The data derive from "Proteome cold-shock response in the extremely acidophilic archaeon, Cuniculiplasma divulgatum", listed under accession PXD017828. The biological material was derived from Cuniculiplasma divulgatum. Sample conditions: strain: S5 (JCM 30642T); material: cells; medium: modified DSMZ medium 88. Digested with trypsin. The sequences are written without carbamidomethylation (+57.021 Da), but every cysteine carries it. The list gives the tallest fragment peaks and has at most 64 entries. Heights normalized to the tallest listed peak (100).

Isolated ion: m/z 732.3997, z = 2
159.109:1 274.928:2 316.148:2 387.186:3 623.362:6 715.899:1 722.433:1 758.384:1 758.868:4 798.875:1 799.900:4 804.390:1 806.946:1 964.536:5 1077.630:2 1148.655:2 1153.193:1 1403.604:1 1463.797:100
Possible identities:
#1 SVEAINQVPTHLR - fairly high
Elemental formula: C63H106N20O20
Monoisotopic mass: 1462.7892 Da
Intensity explained: 86%
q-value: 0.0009
Source protein: S-adenosylmethionine synthetase (CPM_0006, A0A1N5RYP3)
Position in protein: 6-18
Order not shown by the fragments: S1-E3, N6-Q7, P9-R13
Labelled peaks: 316.148 (b3) | 387.186 (b4) | 623.362 (y5) | 722.433 (y6) | 964.536 (y8) | 1077.630 (y9) | 1148.655 (y10) | 1463.797 (precursor)